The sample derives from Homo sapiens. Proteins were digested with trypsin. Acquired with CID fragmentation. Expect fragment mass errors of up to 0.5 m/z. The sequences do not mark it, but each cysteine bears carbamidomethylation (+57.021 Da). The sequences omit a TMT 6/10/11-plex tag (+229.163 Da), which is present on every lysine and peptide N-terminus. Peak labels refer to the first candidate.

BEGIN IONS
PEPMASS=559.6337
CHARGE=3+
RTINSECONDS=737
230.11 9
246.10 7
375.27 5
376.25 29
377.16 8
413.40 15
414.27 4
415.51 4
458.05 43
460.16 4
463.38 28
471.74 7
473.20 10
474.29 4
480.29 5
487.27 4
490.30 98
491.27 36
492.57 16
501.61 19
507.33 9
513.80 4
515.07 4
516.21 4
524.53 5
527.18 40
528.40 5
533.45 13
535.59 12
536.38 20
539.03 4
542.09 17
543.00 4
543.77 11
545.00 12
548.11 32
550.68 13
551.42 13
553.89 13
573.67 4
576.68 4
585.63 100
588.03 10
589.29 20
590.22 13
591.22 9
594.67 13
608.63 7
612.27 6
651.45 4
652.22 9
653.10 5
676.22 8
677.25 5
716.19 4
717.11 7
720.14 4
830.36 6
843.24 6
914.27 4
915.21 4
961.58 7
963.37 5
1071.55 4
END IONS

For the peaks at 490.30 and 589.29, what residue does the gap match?
Observed 98.99, residue mass 99.07, matched to valine (V).

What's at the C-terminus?
It is lysine (K).

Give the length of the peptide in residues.
The peptide is 12 residues long.

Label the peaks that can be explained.
585.63 b10-H2O^2+ | 490.30 y2 | 458.05 b7^2+ | 491.27 y2 iso1 | 376.25 y1 | 589.29 y3 | 501.61 b8^2+ | 413.40 b6-H2O^2+ | 594.67 b10^2+ | 553.89 precursor-H2O^3+ | 545.00 b9^2+ | 473.20 y2-NH3 | 588.03 b3 | 377.16 y1 iso1 | 843.24 b6 | 914.27 b7 | 460.16 b2 | 474.29 y2-NH3 iso1 | 651.45 b11^2+

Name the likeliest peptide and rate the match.
DDQPSAASSVNK [0.99]